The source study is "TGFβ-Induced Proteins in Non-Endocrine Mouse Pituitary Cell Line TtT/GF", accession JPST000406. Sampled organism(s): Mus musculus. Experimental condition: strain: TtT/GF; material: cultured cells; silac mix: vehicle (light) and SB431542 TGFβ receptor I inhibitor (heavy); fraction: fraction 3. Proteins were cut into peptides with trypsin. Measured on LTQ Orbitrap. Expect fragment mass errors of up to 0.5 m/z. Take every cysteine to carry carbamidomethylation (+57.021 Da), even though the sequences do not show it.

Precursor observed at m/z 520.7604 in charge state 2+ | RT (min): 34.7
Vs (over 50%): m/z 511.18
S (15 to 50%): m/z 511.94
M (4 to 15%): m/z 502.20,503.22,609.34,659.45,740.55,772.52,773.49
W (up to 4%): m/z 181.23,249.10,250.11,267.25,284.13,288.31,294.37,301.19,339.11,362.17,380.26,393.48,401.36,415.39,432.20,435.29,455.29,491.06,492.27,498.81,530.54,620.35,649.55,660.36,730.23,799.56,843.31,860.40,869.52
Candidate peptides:
* GNEMSEVLR[Label:13C(6)] (prob. 99%)
Elemental formula: C35[13C]6H71N13O16S | Bond coverage: 6 of 8 | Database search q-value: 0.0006 | Order taken from the database: G1-N2, S5-E6
What each peak is: [(294.37, "y2"), (393.48, "y3"), (609.34, "y5"), (740.55, "y6"), (869.52, "y7"), (432.20, "b4"), (860.40, "b8"), (502.20, "b5-17"), (843.31, "b8-17")]